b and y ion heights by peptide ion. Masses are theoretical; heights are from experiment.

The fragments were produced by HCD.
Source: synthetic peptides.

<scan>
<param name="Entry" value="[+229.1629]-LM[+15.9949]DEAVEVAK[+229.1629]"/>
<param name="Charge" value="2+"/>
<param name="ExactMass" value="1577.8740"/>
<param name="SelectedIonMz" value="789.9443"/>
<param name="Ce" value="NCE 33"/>
<mzs>343.254 376.276 447.313 490.290 546.381 605.317 675.424 734.359 774.492 805.396 845.529 904.465 974.572 1033.507 1089.599 1132.576 1203.613 1236.634</mzs>
<intensities>87 100 95 15 66 52 69 25 44 26 45 20 78 26 24 16 11 10</intensities>
<annotation>"b1" "y1" "y2" "b2" "y3" "b3" "y4" "b4" "y5" "b5" "y6" "b6" "y7" "b7" "y8" "b8" "b9" "y9"</annotation>
</scan>

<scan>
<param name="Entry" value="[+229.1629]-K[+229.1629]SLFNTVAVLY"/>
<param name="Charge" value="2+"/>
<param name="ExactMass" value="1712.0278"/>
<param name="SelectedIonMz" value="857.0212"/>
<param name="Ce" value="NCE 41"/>
<mzs>182.081 295.165 524.831 575.355 587.428 624.889 660.408 674.460 787.544 934.613 1048.656 1149.703 1248.772 1319.809</mzs>
<intensities>3 3 67 100 6 37 26 4 5 4 9 6 3 3</intensities>
<annotation>"y1" "y2" "b5++" "b6++" "b1" "b7++" "b8++" "b2" "b3" "b4" "b5" "b6" "b7" "b8"</annotation>
</scan>

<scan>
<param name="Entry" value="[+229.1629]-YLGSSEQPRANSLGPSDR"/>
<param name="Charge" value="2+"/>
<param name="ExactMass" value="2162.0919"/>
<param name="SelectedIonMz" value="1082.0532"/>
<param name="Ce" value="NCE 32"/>
<mzs>175.119 866.446 994.504 994.997</mzs>
<intensities>71 14 29 100</intensities>
<annotation>"y1" "b6" "b7" "b17++"</annotation>
</scan>

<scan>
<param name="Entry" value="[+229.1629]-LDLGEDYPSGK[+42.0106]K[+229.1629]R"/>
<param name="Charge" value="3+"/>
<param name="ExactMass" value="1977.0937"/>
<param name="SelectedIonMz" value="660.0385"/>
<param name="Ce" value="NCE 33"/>
<mzs>175.119 343.254 380.256 458.281 472.298 553.830 571.365 611.343 628.387 704.375 757.429 760.917 818.431 872.456 902.498 943.589 1035.520</mzs>
<intensities>4 4 1 12 7 100 3 5 2 3 3 10 4 30 3 2 3</intensities>
<annotation>"y1" "b1" "y4++" "b2" "y6++" "y7++" "b3" "y8++" "b4" "y10++" "b5" "y11++" "y12++" "b6" "b12++" "y6" "b7"</annotation>
</scan>

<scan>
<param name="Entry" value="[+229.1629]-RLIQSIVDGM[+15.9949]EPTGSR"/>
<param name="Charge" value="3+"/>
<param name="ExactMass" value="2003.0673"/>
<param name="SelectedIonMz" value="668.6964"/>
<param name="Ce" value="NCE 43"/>
<mzs>175.119 193.639 250.181 259.140 262.151 306.723 319.172 370.753 386.271 414.269 420.220 470.811 499.355 517.273 520.345 577.858 606.369 612.439 646.315 740.498 827.530 850.372 915.485 940.614 965.399 1154.709 1211.731</mzs>
<intensities>72 14 8 8 6 8 27 36 14 85 15 41 6 100 13 49 30 10 20 10 19 4 3 8 2 5 3</intensities>
<annotation>"y1" "b1++" "b2++" "y5++" "y2" "b3++" "y3" "b4++" "b1" "b5++" "y4" "b6++" "b2" "y5" "b7++" "b8++" "b9++" "b3" "y6" "b4" "b5" "y8" "b15++" "b6" "y9" "b8" "b9"</annotation>
</scan>

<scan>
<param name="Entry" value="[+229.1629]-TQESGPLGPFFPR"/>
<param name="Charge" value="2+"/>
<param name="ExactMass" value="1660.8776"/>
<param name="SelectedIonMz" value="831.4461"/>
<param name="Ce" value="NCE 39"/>
<mzs>175.119 272.172 331.218 419.240 459.276 566.309 588.319 663.361 675.351 720.383 732.373 829.425 833.467 930.520 942.509 987.541 999.531 1074.573 1096.584 1203.616 1243.652 1331.674 1487.773</mzs>
<intensities>37 52 53 15 39 6 51 17 40 30 100 16 6 22 44 32 82 57 3 19 9 20 16</intensities>
<annotation>"y1" "y2" "b1" "y3" "b2" "y4" "b3" "y5" "b4" "y6" "b5" "b6" "y7" "y8" "b7" "y9" "b8" "y10" "b9" "y11" "b10" "y12" "b12"</annotation>
</scan>

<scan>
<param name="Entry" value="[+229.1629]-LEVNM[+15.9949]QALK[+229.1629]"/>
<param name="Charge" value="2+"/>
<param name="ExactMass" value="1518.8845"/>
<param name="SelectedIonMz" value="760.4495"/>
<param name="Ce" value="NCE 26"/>
<mzs>343.254 376.276 472.297 489.360 560.397 571.365 685.408 949.534 1144.623</mzs>
<intensities>67 100 100 33 33 67 67 33 33</intensities>
<annotation>"b1" "y1" "b2" "y2" "y3" "b3" "b4" "y6" "b8"</annotation>
</scan>

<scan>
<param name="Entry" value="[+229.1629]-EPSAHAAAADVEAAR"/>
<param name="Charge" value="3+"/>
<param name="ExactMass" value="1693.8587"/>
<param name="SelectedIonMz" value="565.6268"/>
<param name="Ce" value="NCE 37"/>
<mzs>175.119 317.193 359.213 376.200 411.719 446.236 447.238 543.298 545.304 575.788 614.335 660.331 731.368 802.405 873.442 944.480</mzs>
<intensities>56 10 13 72 40 8 24 15 40 17 100 16 31 30 38 28</intensities>
<annotation>"y1" "y3" "b1" "b5++" "b6++" "y4" "b7++" "b3" "y5" "b10++" "b4" "y6" "y7" "y8" "y9" "y10"</annotation>
</scan>

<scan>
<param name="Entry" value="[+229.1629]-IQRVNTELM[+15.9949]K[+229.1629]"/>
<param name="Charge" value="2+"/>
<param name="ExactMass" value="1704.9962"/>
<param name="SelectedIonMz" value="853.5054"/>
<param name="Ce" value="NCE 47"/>
<mzs>343.254 376.276 471.313 535.811 627.414 726.482 840.525 941.573 1070.616</mzs>
<intensities>100 57 63 9 29 13 8 7 27</intensities>
<annotation>"b1" "y1" "b2" "b7++" "b3" "b4" "b5" "b6" "b7"</annotation>
</scan>

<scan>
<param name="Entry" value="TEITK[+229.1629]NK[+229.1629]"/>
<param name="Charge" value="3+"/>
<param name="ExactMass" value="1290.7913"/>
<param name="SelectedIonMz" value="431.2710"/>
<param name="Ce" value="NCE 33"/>
<mzs>231.098 344.182 376.276 424.292 474.816 490.319 531.358 595.879</mzs>
<intensities>41 2 10 28 94 23 100 10</intensities>
<annotation>"b2" "b3" "y1" "y3++" "y4++" "y2" "y5++" "y6++"</annotation>
</scan>

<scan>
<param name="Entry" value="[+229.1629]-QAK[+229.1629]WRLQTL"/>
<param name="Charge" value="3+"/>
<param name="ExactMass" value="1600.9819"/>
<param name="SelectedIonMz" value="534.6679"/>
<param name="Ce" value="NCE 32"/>
<mzs>233.150 393.766 622.887</mzs>
<intensities>50 100 50</intensities>
<annotation>"y2" "b3++" "y8++"</annotation>
</scan>